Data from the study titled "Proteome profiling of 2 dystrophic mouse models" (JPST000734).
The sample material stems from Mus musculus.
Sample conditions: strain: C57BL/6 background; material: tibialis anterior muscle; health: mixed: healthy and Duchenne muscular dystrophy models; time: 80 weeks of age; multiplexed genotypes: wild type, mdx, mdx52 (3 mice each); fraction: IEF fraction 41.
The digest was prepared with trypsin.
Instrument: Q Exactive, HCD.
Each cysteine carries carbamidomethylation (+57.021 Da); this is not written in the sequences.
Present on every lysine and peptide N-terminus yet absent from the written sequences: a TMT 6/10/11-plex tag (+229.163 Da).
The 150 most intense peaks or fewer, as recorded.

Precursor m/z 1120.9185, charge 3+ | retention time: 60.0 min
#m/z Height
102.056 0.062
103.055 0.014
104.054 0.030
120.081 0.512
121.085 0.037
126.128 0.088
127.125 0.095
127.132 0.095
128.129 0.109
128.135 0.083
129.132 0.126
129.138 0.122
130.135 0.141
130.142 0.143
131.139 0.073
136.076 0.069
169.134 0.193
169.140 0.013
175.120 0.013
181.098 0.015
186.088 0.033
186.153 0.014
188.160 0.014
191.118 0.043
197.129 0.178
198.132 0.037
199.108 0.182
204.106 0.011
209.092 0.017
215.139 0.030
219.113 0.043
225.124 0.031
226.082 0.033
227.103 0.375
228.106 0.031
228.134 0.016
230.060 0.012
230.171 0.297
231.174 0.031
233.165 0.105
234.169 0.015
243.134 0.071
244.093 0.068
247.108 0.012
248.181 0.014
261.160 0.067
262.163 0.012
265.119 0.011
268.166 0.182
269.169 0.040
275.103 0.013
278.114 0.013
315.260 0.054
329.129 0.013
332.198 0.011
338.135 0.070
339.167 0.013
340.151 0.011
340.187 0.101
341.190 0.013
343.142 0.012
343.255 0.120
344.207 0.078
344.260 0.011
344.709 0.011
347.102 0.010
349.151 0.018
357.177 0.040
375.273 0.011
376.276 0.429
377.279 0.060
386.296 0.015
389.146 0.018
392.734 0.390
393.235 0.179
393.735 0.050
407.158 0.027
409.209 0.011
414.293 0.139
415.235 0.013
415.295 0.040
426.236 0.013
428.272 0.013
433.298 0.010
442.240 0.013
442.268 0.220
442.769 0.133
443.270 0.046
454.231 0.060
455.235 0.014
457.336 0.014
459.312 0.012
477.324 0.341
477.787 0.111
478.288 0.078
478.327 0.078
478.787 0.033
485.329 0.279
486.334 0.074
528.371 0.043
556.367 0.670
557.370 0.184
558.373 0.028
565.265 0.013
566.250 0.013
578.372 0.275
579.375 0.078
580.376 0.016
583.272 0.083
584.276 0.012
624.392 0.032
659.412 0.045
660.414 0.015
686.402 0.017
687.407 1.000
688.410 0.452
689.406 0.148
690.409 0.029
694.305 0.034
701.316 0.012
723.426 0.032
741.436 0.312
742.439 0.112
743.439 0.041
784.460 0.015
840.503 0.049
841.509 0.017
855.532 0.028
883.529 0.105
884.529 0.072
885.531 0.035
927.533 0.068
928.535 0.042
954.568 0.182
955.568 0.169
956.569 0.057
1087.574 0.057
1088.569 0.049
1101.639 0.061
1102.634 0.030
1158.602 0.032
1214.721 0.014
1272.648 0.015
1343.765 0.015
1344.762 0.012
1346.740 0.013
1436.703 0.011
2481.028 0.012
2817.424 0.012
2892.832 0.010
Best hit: LAAAMPVAFLEPELNEYNACSVYTTK (confidence 0.99)
Precursor error: +4.4 ppm; Bonds covered: 20 of 25; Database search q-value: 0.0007; Taxon: Mus musculus; Precursor neutral mass: 3359.734 Da; Order taken from the database: P12-Y17
Fragment ions: 102.056 is immonium E, 104.054 is immonium M, 120.081 is immonium F, 121.085 is immonium F isotope, 126.128 is reporter ion, 127.125 is reporter ion, 127.132 is reporter ion, 128.129 is reporter ion, 128.135 is reporter ion, 129.132 is reporter ion, 129.138 is reporter ion, 130.135 is reporter ion, 130.142 is reporter ion, 131.139 is reporter ion, 136.076 is immonium Y, 169.134 is internal PV-CO, 186.088 is internal NA, 191.118 is internal AF-CO, 197.129 is internal PV, 198.132 is internal PV isotope, 199.108 is internal EP-CO, 209.092 is internal EP-H2O, 215.139 is internal LE-CO, 219.113 is internal AF, 225.124 is internal LE-H2O, 226.082 is internal NE-H2O, 227.103 is internal EP, 228.106 is internal EP isotope, 228.134 is internal LN, 230.171 is whole tag, 231.174 is whole tag isotope, 233.165 is internal FL-CO, 234.169 is internal FL-CO isotope, 243.134 is internal LE, 244.093 is internal NE, 247.108 is internal YT-H2O, 261.160 is internal FL, 262.163 is internal FL isotope, 265.119 is internal YT, 268.166 is internal PVA, 269.169 is internal PVA isotope, 278.114 is internal YN, 315.260 is a1+, 332.198 is internal AFL, 339.167 is internal ELN-H2O, 340.187 is internal LEP, 341.190 is internal LEP isotope, 343.255 is b1+, 344.260 is b1+ isotope, 349.151 is internal YNA, 357.177 is internal ELN, 376.276 is y1+, 377.279 is y1+ isotope, 386.296 is a2+, 389.146 is internal NEY-H2O, 407.158 is internal NEY, 414.293 is b2+, 415.235 is internal PVAF, 415.295 is b2+ isotope, 454.231 is internal PELN, 455.235 is internal PELN isotope, 457.336 is a3+, 459.312 is y2-H2O+, 477.324 is y2+, 478.327 is y2+ isotope, 485.329 is b3+, 486.334 is b3+ isotope, 528.371 is a4+, 556.367 is b4+, 557.370 is b4+ isotope, 558.373 is b4+ 2nd isotope, 578.372 is y3+, 579.375 is y3+ isotope, 580.376 is y3+ 2nd isotope, 583.272 is internal PELNE, 584.276 is internal PELNE isotope, 659.412 is a5+, 660.414 is a5+ isotope, 687.407 is b5+, 688.410 is b5+ isotope, 723.426 is y4-H2O+, 741.436 is y4+, 742.439 is y4+ isotope, 743.439 is y4+ 2nd isotope, 784.460 is b6+, 840.503 is y5+, 841.509 is y5+ isotope, 855.532 is a7+, 883.529 is b7+, 884.529 is b7+ isotope, 885.531 is b7+ 2nd isotope, 927.533 is y6+, 928.535 is y6+ isotope, 954.568 is b8+, 955.568 is b8+ isotope, 956.569 is b8+ 2nd isotope, 1087.574 is y7+, 1088.569 is y7+ isotope, 1101.639 is b9+, 1102.634 is b9+ isotope, 1158.602 is y8+, 1214.721 is b10+, 1272.648 is y9+, 1343.765 is b11+, 1344.762 is b11+ isotope